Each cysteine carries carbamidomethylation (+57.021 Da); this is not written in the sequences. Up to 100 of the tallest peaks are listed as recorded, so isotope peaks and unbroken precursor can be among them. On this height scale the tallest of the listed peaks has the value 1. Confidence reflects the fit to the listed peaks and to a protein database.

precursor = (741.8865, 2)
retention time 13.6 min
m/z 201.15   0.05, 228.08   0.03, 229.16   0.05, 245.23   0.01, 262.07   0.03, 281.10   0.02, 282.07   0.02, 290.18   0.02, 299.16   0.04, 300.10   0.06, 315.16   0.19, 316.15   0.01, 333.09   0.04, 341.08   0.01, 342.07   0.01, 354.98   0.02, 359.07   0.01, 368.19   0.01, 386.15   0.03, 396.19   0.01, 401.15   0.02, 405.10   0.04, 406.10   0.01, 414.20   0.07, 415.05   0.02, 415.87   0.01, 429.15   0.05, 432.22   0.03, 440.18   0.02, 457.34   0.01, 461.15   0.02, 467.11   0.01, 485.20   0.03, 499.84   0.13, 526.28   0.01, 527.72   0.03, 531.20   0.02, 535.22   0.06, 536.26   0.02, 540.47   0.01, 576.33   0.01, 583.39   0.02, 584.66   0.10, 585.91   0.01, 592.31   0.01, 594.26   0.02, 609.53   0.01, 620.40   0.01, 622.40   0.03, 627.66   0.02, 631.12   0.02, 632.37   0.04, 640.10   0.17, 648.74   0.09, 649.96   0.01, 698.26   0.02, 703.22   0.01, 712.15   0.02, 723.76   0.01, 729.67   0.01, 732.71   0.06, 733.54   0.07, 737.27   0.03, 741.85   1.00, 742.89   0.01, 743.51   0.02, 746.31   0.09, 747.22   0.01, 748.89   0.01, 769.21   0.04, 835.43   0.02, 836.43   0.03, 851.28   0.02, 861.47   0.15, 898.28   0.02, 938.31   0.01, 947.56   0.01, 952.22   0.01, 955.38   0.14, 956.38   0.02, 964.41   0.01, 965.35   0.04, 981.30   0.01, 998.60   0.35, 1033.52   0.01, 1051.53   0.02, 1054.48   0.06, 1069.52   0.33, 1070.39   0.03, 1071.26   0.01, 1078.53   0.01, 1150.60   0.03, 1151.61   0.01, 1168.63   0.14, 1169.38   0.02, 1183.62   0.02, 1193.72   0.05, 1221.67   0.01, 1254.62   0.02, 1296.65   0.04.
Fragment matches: 262.07 y2; 333.09 y3; 432.22 y4; 632.37 y6; 746.31 y7; 861.47 y8; 998.60 y9; 499.84 y9++; 1069.52 y10; 535.22 y10++; 1168.63 y11; 584.66 y11++; 1296.65 y12; 648.74 y12++; 315.16 b3; 414.20 b4; 485.20 b5; 622.40 b6; 737.27 b7; 1221.67 b12; 396.19 b4-H2O; 1033.52 b10-H2O; 386.15 a4; 457.34 a5; 594.26 a6; 732.71 precursor-H2O++; 415.05 b4 13C; 747.22 y7 13C; 1070.39 y10 13C
Call: SVQVAHDNTVVASR (confidence 0.99)
Mods: none | Formula: C61H103N21O22 | Intensity explained: 44% | Bond coverage: 10 of 13 | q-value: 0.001 | From protein: Secretory phospholipase A2 receptor (PLA2R1, Q13018) | Taxon: Homo sapiens | Specificity: one end was not made by the enzyme

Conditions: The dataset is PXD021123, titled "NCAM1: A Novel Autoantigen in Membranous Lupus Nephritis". Source species: Homo sapiens. Peptides were produced with trypsin as the protease. Precursors were fragmented using HCD; instrument: Orbitrap Fusion Lumos. MS2 resolution: low (0.5 m/z tolerance).